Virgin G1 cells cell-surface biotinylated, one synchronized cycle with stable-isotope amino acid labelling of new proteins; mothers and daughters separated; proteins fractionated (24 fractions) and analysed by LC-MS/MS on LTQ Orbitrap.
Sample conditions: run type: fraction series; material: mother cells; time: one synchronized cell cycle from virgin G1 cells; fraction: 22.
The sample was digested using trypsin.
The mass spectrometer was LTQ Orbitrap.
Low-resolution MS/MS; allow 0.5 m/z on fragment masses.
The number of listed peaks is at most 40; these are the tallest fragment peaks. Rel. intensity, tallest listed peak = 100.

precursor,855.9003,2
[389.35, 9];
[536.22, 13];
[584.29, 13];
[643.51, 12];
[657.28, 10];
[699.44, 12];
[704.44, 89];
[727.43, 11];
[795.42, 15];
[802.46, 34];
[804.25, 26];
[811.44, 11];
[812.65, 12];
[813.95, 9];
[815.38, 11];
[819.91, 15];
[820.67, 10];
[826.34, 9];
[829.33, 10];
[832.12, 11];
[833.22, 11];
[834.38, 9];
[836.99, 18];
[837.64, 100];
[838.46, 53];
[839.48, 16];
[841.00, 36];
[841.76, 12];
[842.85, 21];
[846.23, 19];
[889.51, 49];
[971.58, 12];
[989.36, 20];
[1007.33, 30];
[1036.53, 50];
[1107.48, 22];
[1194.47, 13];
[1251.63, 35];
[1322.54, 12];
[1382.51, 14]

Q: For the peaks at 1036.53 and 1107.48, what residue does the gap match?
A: Taking the difference yields 70.95, in agreement with alanine (A), residue mass 71.04.

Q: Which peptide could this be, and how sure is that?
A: SPGSMGSAFGQPAFGANK 0.99

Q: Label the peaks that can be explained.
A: 389.35 = y4 | 536.22 = y5 | 657.28 = b8-H2O | 704.44 = y7 | 804.25 = b9-H2O | 812.65 = y17++ | 815.38 = y8-NH3 | 832.12 = y8 | 889.51 = y9 | 989.36 = b11-H2O | 1007.33 = b11 | 1036.53 = y10 | 1107.48 = y11 | 1194.47 = y12 | 1251.63 = y13 | 1322.54 = b14 | 1382.51 = y14

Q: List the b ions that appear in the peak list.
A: b11 and b14.